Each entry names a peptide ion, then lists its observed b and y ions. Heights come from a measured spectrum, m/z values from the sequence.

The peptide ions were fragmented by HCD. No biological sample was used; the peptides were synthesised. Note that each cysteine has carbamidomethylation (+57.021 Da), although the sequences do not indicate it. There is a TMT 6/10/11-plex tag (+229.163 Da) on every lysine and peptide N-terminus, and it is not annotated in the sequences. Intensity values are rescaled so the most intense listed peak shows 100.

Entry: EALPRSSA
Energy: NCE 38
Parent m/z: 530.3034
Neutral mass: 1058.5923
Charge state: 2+
   ProductMz         Int.   annotation
--------------------------------------
     177.087           15         y(2)
     264.119            4         y(3)
     359.213           21         b(1)
     398.748           36       b(5)++
     430.250           31         b(2)
     442.264            7       b(6)++
     485.780           13       b(7)++
     517.273           16         y(5)
     543.334          100         b(3)
     630.357            9         y(6)
     701.394           32         y(7)

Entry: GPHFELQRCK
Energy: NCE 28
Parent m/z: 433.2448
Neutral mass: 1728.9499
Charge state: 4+
   ProductMz         Int.   annotation
--------------------------------------
     261.155           86       b(3)++
     268.657            2       y(2)++
     287.192           24         b(1)
     334.690           16       b(4)++
     346.707            3       y(3)++
     376.276            6         y(1)
     384.244           30         b(2)
     398.891            5      b(8)+++
     399.211           22       b(5)++
     403.892           13      y(7)+++
     410.737           15       y(4)++
     449.578            2      y(8)+++
     452.234            2      b(9)+++
     455.753            6       b(6)++
     467.279           50       y(5)++
     481.929            2      y(9)+++
     519.782            2       b(7)++
     521.303           32         b(3)
     531.800           79       y(6)++
     536.306            5         y(2)
     605.334          100       y(7)++
     673.864            3       y(8)++

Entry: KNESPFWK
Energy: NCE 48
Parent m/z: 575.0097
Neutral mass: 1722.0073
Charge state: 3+
   ProductMz         Int.   annotation
--------------------------------------
     294.218           15       b(1)++
     351.239           31       b(2)++
     376.276          100         y(1)
     415.760           70       b(3)++
     459.276           33       b(4)++
     507.803           10       b(5)++
     562.355           71         y(2)
     581.337            4       b(6)++
     587.428           16         b(1)
     701.471           14         b(2)
     709.423           17         y(3)
     806.476           24         y(4)
     830.514           12         b(3)
     893.508            6         y(5)
     917.546            8         b(4)

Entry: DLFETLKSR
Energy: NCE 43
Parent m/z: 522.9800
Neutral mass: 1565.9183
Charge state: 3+
   ProductMz         Int.   annotation
--------------------------------------
     175.119           64         y(1)
     262.151           16         y(2)
     310.208            5       y(3)++
     345.197           94         b(1)
     366.750            8       y(4)++
     417.274           57       y(5)++
     458.281          100         b(2)
     481.795            8       y(6)++
     555.329           22       y(7)++
     605.350           72         b(3)
     611.871           72       y(8)++
     619.409            8         y(3)
     653.395           20       b(7)++
     696.911           35       b(8)++
     732.493            5         y(4)
     734.392           65         b(4)
     833.541           11         y(5)
     835.440           24         b(5)
     948.524            8         b(6)
     962.583           12         y(6)
    1109.652            8         y(7)

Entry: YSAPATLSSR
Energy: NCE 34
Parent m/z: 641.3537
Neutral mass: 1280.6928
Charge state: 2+
   ProductMz         Int.   annotation
--------------------------------------
     175.119           60         y(1)
     262.151           11         y(2)
     349.183            5         y(3)
     393.234           68         b(1)
     401.725           10       y(8)++
     445.241            4       y(9)++
     462.267            4         y(4)
     480.266           43         b(2)
     551.303           84         b(3)
     634.352            4         y(6)
     719.393           41         b(5)
     731.405           80         y(7)
     802.442           56         y(8)
     820.440           64         b(6)
     889.474          100         y(9)
     933.524           32         b(7)
    1020.556           21         b(8)
    1107.588           23         b(9)

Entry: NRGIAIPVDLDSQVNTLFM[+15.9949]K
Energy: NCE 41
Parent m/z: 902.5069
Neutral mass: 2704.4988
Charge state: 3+
   ProductMz         Int.   annotation
--------------------------------------
     250.661            1       b(2)++
     262.159            1       y(2)++
     279.172            3       b(3)++
     335.714            2       b(4)++
     344.213            4         b(1)
     371.232           31       b(5)++
     376.276           53         y(1)
     392.235            1       y(4)++
     427.774           33       b(6)++
     476.301           30       b(7)++
     500.314            7         b(2)
     523.311           14         y(2)
     525.835           14       b(8)++
     557.336            3         b(3)
     583.348          100       b(9)++
     639.890            7      b(10)++
     670.380           16         y(3)
     697.404           43      b(11)++
     740.920           12      b(12)++
     741.457           32         b(5)
     783.464            4         y(4)
     804.949            8      b(13)++
     854.541           34         b(6)
     884.511            2         y(5)
     911.505            2      b(15)++
     998.554            3         y(6)
    1050.662            3         b(8)
    1165.689           21         b(9)
    1393.800            8        b(11)
    1480.832            2        b(12)

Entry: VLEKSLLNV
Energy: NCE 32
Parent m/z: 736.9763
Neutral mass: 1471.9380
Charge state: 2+
   ProductMz         Int.   annotation
--------------------------------------
     232.129            6         y(2)
     329.239           35         b(1)
     345.213            2         y(3)
     442.323           13         b(2)
     464.815           14       b(4)++
     508.331           27       b(5)++
     564.873           77       b(6)++
     571.365           15         b(3)
     621.415          100       b(7)++
     678.437           81       b(8)++
     902.587            9         y(6)
     928.623            2         b(4)
    1015.655            4         b(5)
    1031.630            8         y(7)
    1128.739            5         b(6)
    1144.714           17         y(8)
    1241.823            2         b(7)